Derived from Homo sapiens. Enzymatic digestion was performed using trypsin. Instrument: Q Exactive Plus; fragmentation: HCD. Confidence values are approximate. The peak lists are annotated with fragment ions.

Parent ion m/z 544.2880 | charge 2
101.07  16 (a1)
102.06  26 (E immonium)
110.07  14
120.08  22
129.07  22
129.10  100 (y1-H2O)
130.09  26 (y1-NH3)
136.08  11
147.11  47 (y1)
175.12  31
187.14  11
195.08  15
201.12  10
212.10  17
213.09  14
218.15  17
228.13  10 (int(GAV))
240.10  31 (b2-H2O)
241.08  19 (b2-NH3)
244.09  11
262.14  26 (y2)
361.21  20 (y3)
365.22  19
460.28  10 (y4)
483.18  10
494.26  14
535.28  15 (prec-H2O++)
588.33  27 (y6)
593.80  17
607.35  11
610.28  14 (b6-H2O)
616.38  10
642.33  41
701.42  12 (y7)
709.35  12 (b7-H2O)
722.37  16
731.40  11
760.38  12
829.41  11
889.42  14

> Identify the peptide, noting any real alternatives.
{"QEELGAVVDK": "confident, 99%"}

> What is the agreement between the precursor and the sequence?
The m/z calculates to 544.2851, so the error is +5.3 ppm.

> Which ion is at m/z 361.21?
m/z 361.21 corresponds to y3, i.e. the last 3 residues (VDK), charge 1+.

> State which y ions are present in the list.
y1, y2, y3, y4, y6 and y7.

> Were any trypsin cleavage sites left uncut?
None.